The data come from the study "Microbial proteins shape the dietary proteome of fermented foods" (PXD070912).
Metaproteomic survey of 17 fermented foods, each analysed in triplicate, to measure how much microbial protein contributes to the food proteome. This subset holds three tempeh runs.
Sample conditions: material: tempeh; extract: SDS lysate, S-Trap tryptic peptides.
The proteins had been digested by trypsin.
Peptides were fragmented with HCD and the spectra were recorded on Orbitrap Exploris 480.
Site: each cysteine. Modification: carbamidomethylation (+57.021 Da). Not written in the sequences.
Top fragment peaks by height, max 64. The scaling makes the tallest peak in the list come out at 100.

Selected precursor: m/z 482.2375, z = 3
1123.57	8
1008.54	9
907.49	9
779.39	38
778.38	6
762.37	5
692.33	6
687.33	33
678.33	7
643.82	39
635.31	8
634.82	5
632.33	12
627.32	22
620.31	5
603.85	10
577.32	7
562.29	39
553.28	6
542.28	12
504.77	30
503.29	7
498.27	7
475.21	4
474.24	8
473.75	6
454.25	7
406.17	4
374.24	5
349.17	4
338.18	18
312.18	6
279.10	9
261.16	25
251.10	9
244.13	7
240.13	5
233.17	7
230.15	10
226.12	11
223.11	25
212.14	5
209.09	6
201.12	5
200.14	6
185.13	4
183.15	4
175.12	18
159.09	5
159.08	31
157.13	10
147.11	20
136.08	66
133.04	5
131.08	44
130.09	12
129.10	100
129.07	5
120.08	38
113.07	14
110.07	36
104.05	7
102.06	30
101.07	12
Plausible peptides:
1. ASYDTKFEEINK (confident)
Modifications: none
Formula: C64H97N15O23
Precursor mass error: +1.7 ppm
Share of listed intensity explained: 70%
Bond coverage: 10 of 11
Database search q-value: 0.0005
Cleavage: one end was not made by the enzyme
Order not fixed by the main ion series: none
Ion assignments:
* 147.11 = y1+
* 261.16 = y2+
* 131.08 = y2++
* 374.24 = y3+
* 632.33 = y5+
* 779.39 = y6+
* 907.49 = y7+
* 454.25 = y7++
* 1008.54 = y8+
* 504.77 = y8++
* 1123.57 = y9+
* 562.29 = y9++
* 643.82 = y10++
* 687.33 = y11++
* 159.08 = b2+
* 129.10 = y1-H2O+
* 130.09 = y1-NH3+
* 244.13 = y2-NH3+
* 762.37 = y6-NH3+
* 553.28 = y9-H2O++
* 634.82 = y10-H2O++
* 678.33 = y11-H2O++
* 212.14 = int TK-H2O
* 223.11 = int SY-CO
* 230.15 = int TK
* 251.10 = int SY
* 279.10 = int YD
* 102.06 = imm(E)
* 120.08 = imm(F)
* 136.08 = imm(Y)